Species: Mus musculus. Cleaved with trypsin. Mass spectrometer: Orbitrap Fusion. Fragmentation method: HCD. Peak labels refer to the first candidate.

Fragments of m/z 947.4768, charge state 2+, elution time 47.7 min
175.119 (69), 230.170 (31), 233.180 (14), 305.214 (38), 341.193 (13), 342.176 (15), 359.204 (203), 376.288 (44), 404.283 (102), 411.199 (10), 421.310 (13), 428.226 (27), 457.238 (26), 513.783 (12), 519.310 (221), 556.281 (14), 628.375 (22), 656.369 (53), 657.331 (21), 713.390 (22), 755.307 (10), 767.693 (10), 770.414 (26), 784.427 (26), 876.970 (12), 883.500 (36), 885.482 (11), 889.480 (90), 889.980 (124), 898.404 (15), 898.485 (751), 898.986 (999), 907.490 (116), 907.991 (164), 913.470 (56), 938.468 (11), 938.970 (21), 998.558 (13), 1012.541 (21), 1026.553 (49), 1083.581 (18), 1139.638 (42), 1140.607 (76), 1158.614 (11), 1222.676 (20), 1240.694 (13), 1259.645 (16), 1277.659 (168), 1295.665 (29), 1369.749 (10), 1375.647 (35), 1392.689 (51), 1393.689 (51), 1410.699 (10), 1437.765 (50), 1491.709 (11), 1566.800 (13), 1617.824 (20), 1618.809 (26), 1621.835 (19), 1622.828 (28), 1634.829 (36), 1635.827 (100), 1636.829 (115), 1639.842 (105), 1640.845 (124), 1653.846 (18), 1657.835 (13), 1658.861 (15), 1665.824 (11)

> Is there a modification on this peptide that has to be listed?
Yes. Modification entry: a TMTpro tag on the N-terminus and phosphorylation on S11.

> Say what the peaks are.
m/z 175.119: y1 +R
m/z 359.204: y3 +PS
m/z 755.307: y6 +TQS(ph)
m/z 1375.647: y12
m/z 404.283: b1 +(tmtpro)-V
m/z 519.310: b2 +D
m/z 656.369: b3 +H
m/z 713.390: b4 +G
m/z 784.427: b5 +A
m/z 913.470: b6 +E
m/z 1026.553: b7 +I
m/z 513.783: b7²⁺
m/z 1139.638: b8 +I
m/z 1240.694: b9 +T
m/z 341.193: y3-H2O
m/z 342.176: y3-NH3
m/z 428.226: y4-H3PO4
m/z 556.281: y5-H3PO4
m/z 657.331: y6-H3PO4
m/z 770.414: y7-H3PO4
m/z 883.500: y8-H3PO4
m/z 1012.541: y9-H3PO4
m/z 1083.581: y10-H3PO4
m/z 1140.607: y11-H3PO4
m/z 1277.659: y12-H3PO4
m/z 1392.689: y13-H3PO4
m/z 1222.676: b9-H2O
m/z 1437.765: b11-H3PO4
m/z 376.288: a1
m/z 628.375: a3
m/z 998.558: a7
m/z 898.485: parent-H3PO4²⁺
m/z 938.468: parent-H2O²⁺
m/z 305.214: tag ion
m/z 898.986: parent-H3PO4²⁺+i
m/z 938.970: parent-H2O²⁺+i
m/z 1393.689: y13-H3PO4+i

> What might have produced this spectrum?
(tmtpro)-VDHGAEIITQS(ph)PSR (99%)

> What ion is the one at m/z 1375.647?
mz=1375.647; ion=y12; description=the last 12 residues (HGAEIITQSPSR), charge 1+

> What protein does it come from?
Microtubule-associated protein 2 (Map2, P20357), residues 1773 to 1786.

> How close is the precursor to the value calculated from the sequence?
Theory gives m/z 947.4732; the error is then +3.8 ppm.

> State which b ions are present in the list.
b1, b2, b3, b4, b5, b6, b7, b8 and b9.